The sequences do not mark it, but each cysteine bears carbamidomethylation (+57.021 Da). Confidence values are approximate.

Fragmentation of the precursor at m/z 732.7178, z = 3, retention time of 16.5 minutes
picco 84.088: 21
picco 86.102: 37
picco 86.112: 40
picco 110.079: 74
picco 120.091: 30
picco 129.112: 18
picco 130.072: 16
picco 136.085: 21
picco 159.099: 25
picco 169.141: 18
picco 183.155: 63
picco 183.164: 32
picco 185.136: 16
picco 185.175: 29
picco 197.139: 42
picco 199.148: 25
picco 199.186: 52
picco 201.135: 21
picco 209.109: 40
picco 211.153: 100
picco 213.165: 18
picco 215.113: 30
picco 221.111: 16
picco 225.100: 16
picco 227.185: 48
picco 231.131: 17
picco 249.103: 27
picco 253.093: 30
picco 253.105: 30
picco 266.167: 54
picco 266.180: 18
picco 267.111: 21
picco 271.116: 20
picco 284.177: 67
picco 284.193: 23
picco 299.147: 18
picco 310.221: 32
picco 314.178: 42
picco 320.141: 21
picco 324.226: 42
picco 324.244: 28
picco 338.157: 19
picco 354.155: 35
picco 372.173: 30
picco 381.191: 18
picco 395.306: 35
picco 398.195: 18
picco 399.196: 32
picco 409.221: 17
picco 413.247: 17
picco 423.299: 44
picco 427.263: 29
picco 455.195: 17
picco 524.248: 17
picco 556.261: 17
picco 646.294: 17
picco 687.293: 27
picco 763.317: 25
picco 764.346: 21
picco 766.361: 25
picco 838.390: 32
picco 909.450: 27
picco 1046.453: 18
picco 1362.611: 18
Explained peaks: y2 +HK = 284.177, y3 +D = 399.196, y6 +YYI = 838.390, y7 +A = 909.450, b3 +VPL = 310.221, b4 +L = 423.299, y2-H2O = 266.167, y3-H2O = 381.191, a2 = 169.141, a4 = 395.306
First choice: VPLLVVDVWEHAYYIDHK
How sure: highly likely, 90%
Other possibilities: none
Chemical formula: C106H154N24O27 | Error: -4.5 ppm | Backbone bonds with an ion: 6 of 17 | Source protein: Superoxide dismutase [Fe] (sodB, P43312) | Protein's organism: Helicobacter pylori

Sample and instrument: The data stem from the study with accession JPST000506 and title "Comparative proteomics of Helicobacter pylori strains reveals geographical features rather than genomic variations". Sample details: organism: Helicobacter pylori. Digestion: trypsin.